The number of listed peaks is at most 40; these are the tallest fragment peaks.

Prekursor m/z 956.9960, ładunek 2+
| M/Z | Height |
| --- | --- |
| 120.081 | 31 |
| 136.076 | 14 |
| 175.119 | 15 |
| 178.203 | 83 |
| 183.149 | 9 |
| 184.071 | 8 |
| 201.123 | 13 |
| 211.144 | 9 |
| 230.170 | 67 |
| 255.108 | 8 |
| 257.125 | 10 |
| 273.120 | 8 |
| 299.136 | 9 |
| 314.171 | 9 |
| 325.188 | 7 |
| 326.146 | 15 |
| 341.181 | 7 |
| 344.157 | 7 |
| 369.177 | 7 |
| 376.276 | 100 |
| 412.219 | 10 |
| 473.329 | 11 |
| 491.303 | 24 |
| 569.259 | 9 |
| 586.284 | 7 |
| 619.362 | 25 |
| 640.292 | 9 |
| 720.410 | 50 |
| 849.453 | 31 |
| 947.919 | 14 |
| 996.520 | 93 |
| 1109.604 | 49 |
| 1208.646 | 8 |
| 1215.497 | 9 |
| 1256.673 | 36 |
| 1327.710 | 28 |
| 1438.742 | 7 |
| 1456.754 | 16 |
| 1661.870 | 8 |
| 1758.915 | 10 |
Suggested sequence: AANSLEAFIFETQDK(+229.16) - 0.99
Mods: a TMT 6/10/11-plex tag on K15; Chemical formula: C83[13C]4H134N19[15N]O28; Calculated monoisotopic mass: 1911.9781 Da; Mass error: -0.3 ppm; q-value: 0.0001; Protein's organism: Mus musculus; Order not fixed by the main ion series: A1-N3
Fragment ions: 376.276 y1, 996.520 y6, 230.170 tag ion, 720.410 y4, 1109.604 y7, 1256.673 y8, 849.453 y5, 120.081 imm. F, 1327.710 y9, 619.362 y3, 491.303 y2, 1456.754 y10, 326.146 b4-18, 201.123 int SL, 257.125 b3, 640.292 b7-17, 314.171 int LEA, 569.259 b6-17, 255.108 int ANS-18, 273.120 int ANS, 586.284 b6, 344.157 b4, 1438.742 y10-18

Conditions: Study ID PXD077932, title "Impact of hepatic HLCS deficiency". The origin of the sample is Mus musculus. Conditions of this sample: run type: fraction series; material: liver; genotype: Hlcs floxed; time: 24 h fasted; tmt mix: eGFP-injected control and iCre-injected Hlcs liver knockout; fraction: 15. Digestion: trypsin. MS2 spectra: HCD, acquired on Orbitrap Fusion Lumos.